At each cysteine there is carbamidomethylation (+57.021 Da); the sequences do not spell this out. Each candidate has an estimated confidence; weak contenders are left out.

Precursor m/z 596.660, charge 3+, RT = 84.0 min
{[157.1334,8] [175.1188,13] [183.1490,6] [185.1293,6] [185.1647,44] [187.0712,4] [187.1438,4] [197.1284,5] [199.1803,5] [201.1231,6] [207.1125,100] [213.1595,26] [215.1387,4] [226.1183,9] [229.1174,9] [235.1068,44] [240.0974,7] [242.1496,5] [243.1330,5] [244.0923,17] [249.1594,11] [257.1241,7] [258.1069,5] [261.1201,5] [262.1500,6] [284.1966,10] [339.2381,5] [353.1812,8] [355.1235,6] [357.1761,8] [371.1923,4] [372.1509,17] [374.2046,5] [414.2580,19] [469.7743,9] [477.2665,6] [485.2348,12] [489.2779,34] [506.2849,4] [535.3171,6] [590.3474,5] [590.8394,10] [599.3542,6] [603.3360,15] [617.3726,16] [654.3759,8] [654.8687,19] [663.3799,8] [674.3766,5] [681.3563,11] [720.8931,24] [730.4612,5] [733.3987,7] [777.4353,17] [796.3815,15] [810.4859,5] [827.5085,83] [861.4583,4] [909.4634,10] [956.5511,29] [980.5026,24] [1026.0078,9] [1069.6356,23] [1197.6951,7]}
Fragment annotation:
175.1188,y1+
201.1231,internal LD-CO
207.1125,a2+
215.1387,internal LE-CO
229.1174,internal LD
235.1068,b2+
242.1496,internal QL
243.1330,internal LE
244.0923,internal DQ
257.1241,internal QQ
262.1500,y2+
339.2381,internal PLK
353.1812,internal QLE-H2O
357.1761,internal LDQ
371.1923,internal QLE
372.1509,internal DQQ
414.2580,y8++
469.7743,y9-H2O++
485.2348,internal LDQQ
489.2779,y5+
535.3171,y10++
590.3474,y11-H2O++
590.8394,y11-NH3++
599.3542,y11++
617.3726,y6+
654.3759,y12-H2O++
654.8687,y12-NH3++
663.3799,y12++
720.8931,y13++
730.4612,y7+
777.4353,y14++
810.4859,y8-NH3+
827.5085,y8+
956.5511,y9+
1069.6356,y10+
1197.6951,y11+
Candidate peptides: {"AYLDQQLEPLKGAVSR": "very strong"}
Mods: none | Chemical formula: C79H130N22O25 | Bond coverage: 12 of 15 | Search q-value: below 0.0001 | Source protein: Cobaltochelatase subunit CobT (SPO2855, Q5LPJ3)

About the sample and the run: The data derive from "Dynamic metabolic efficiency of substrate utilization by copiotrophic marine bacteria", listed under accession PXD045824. Species in the dataset: Alteromonas macleodii and Ruegeria pomeroyi DSS-3. The protease used was trypsin. Data acquired on Orbitrap Fusion.